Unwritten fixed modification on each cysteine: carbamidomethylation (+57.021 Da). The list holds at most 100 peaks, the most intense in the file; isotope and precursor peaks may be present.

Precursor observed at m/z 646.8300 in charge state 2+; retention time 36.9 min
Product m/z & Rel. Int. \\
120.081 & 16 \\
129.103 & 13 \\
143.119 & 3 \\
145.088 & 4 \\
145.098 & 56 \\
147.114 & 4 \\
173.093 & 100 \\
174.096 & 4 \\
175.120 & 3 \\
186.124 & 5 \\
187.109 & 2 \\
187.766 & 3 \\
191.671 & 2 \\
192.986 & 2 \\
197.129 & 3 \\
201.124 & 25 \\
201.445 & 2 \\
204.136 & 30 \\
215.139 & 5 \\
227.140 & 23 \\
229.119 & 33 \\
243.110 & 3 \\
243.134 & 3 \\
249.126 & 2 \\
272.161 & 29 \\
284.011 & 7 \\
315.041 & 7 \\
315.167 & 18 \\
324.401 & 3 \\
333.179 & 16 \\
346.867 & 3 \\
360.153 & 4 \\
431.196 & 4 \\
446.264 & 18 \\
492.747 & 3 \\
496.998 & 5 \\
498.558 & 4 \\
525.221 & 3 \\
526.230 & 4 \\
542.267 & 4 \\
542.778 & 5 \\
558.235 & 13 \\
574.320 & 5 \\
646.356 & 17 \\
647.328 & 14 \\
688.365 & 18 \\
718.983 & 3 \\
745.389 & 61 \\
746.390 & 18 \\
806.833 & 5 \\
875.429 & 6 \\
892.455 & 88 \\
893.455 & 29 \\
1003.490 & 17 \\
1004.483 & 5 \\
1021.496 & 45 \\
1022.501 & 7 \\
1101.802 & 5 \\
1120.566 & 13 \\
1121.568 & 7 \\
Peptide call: TAVEFGNQLEGK 99%
Mods: none
Precursor mass error: +3.6 ppm
Matched intensity: 81%
Precursor neutral mass: 1291.645 Da
Order taken from the database: T1-A2
Fragment ions: 147.114 = y1+, 204.136 = y2+, 333.179 = y3+, 446.264 = y4+, 574.320 = y5+, 688.365 = y6+, 745.389 = y7+, 892.455 = y8+, 1021.496 = y9+, 1120.566 = y10+, 173.093 = b2+, 272.161 = b3+, 129.103 = y1-H2O+, 186.124 = y2-H2O+, 187.109 = y2-NH3+, 315.167 = y3-H2O+, 875.429 = y8-NH3+, 1003.490 = y9-H2O+, 145.098 = a2+, 201.124 = int(VE-CO), 215.139 = int(LE-CO), 229.119 = int(VE), 243.110 = int(NQ), 243.134 = int(LE), 120.081 = F immonium, 174.096 = b2+ iso1, 746.390 = y7+ iso1, 893.455 = y8+ iso1, 1022.501 = y9+ iso1, 1121.568 = y10+ iso1

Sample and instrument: The origin of the sample is Homo sapiens. For digestion, trypsin was used. Which fragmentation method? HCD.